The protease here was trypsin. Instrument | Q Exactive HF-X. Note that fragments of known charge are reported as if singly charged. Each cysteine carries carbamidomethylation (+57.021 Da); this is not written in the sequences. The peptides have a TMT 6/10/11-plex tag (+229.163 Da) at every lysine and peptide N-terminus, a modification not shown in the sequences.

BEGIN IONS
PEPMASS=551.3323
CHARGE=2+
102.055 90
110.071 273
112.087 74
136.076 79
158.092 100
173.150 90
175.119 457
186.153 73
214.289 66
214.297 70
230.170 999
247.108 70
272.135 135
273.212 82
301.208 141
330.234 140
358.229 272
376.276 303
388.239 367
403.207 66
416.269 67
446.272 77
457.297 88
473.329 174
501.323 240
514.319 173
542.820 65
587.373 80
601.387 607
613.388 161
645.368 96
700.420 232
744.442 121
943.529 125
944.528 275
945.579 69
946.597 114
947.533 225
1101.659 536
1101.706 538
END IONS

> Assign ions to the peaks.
{"y(1)": 175.119, "y(6)": 645.368, "y(7)": 744.442, "b(1)": 358.229, "b(2)": 457.297, "b(3)": 514.319, "b(4)": 613.388, "b(5)": 700.420, "y(1)-NH3": 158.092, "y(2)-NH3": 272.135, "a(1)": 330.234, "p-NH3++": 542.820, "p": 1101.659, "imm(R-NH3)": 112.087, "whole tag": 230.170}

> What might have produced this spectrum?
QVGVSLNR
Probability: 99%
Also possible: none found

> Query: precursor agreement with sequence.
Compared with the calculated m/z (551.3325), the error amounts to -0.4 ppm.